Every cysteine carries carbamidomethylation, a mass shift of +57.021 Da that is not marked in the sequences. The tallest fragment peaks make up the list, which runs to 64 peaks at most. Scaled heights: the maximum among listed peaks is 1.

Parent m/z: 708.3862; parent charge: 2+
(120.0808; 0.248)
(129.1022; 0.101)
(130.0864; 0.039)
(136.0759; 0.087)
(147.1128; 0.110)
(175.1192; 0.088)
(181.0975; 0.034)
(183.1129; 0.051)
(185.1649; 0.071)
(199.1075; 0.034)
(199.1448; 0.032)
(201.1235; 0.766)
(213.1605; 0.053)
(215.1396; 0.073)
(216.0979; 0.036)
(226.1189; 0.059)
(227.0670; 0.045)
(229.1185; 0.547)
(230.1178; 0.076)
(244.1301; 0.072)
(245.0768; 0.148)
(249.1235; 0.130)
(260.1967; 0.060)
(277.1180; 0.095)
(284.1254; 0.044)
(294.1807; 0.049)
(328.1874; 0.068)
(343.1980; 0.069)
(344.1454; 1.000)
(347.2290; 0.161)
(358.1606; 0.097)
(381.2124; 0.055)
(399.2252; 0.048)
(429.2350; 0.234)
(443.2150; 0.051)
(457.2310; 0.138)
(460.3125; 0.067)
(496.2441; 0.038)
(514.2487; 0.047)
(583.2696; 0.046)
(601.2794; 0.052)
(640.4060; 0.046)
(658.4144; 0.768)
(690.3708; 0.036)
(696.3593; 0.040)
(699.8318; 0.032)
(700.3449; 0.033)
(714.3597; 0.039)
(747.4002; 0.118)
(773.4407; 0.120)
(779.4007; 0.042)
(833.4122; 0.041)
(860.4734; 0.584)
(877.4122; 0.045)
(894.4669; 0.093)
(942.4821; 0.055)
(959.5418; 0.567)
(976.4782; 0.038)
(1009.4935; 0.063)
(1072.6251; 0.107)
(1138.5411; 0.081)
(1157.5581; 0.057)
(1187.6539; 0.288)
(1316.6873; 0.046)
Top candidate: VEDIVSDPTLSLK
How sure: very high
Calculated mass: 1414.7555 Da
Share of listed intensity explained: 74%
Bonds covered: 11 of 12
Precursor neutral mass: 1414.758 Da
Residues whose order the peaks leave open: P8-T9
Peaks accounted for: 147.1128 y1; 260.1967 y2; 347.2290 y3; 460.3125 y4; 658.4144 y6; 773.4407 y7; 860.4734 y8; 959.5418 y9; 1072.6251 y10; 1187.6539 y11; 1316.6873 y12; 229.1185 b2; 344.1454 b3; 457.2310 b4; 129.1022 y1-H2O; 130.0864 y1-NH3; 640.4060 y6-H2O; 201.1235 a2; 429.2350 a4; 181.0975 PT-H2O internal; 185.1649 IV-CO internal; 199.1075 PT internal; 213.1605 IV internal; 215.1396 TL internal; 227.0670 ED-H2O internal; 245.0768 ED internal; 328.1874 DIV internal; 358.1606 EDI internal; 399.2252 PTLS internal

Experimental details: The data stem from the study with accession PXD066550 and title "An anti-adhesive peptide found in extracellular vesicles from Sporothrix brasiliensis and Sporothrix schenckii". This one is from Sporothrix sp. EVs lyophilized, bead-lysed in 8 M urea, reduced (DTT), alkylated (iodoacetamide), trypsin-digested, stage-tip desalted; nanoLC C18 90-min gradient on Orbitrap Exploris 480, DDA with HCD. Proteins were subjected to digestion with trypsin. Which instrument and fragmentation? Orbitrap Exploris 480 and HCD.